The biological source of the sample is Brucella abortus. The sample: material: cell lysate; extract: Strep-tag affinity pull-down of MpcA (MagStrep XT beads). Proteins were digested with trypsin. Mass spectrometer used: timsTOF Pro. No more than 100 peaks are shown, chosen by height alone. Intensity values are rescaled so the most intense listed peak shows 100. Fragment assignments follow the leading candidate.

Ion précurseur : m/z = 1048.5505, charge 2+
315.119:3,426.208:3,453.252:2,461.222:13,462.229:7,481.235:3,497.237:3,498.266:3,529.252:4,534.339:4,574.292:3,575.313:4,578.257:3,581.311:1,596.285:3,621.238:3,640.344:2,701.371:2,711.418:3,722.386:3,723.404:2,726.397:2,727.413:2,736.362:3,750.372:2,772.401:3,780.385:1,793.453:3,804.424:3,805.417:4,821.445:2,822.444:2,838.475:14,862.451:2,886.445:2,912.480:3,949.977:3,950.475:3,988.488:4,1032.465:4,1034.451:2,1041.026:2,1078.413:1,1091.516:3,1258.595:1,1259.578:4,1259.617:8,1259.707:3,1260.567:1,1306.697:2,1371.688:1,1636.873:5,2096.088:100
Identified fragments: 461.222 y4, 574.292 y5, 772.401 y7, 886.445 y8, 1258.595 y12, 1371.688 y13, 498.266 b5, 838.475 b8, 529.252 y10-NH3 2+, 481.235 b5-NH3, 821.445 b8-NH3, 462.229 y4 M+1
Putative peptide: VVGQNNILPSSTNPTLPC(+57.02)GK (90%)
Mods: carbamidomethylation on C18
Molecular formula: C89H150N26O30S
Error: +6.3 ppm
Share of listed intensity explained: 21%
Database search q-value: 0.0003
Organism: Brucella abortus
Residues the ladder does not order: V1-N5, N6-I7, P9-T12, P14-T15, P17-K20